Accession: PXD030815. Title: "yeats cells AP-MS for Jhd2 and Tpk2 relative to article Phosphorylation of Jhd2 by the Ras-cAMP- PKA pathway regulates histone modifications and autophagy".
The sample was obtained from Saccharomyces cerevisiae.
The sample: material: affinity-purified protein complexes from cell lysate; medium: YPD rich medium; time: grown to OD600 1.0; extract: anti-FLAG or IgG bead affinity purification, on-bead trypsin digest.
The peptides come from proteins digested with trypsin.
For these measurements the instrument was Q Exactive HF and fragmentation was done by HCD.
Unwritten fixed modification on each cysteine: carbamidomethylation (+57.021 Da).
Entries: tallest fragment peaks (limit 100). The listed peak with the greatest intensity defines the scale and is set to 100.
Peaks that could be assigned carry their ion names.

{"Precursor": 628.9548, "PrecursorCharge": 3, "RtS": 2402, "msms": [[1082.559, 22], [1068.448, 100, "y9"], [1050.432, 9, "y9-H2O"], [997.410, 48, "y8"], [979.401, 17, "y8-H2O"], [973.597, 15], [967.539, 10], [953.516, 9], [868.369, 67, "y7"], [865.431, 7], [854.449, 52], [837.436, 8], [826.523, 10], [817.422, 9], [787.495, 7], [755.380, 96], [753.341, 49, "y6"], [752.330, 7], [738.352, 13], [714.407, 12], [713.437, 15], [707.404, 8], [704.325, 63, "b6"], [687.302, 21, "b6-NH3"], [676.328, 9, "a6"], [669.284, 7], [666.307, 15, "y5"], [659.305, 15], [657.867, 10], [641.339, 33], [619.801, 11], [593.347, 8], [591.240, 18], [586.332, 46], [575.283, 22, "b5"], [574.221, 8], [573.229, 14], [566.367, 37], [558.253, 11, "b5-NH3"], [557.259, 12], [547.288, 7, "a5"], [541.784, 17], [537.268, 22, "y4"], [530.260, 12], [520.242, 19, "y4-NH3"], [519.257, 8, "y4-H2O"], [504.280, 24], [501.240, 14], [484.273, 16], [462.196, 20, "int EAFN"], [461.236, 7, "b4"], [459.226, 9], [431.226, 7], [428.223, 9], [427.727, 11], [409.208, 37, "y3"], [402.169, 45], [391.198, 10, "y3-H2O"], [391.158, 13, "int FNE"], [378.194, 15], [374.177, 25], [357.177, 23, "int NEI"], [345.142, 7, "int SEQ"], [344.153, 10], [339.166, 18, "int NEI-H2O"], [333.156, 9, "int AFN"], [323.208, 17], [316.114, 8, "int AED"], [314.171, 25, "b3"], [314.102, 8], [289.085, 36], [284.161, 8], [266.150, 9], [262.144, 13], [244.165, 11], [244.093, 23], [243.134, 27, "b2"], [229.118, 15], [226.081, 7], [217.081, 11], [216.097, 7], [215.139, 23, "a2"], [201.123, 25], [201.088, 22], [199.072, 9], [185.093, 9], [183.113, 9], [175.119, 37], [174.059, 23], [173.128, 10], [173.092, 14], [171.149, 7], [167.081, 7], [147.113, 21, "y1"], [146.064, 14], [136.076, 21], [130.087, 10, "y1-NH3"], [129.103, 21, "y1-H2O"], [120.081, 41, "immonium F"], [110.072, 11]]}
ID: IEAFNEIAEDSEQFDK
Conf.: 0.99
Mods: none
Chemical formula: C82H121N19O32
Monoisotopic mass: 1883.8425 Da
Error: +0.0 ppm
Backbone bonds with an ion: 13 of 15
From protein: ATP-dependent molecular chaperone HSC82 (HSC82, P15108)
Measured neutral mass: 1883.843 Da
Stretches of unproven order: I1-E2, F14-D15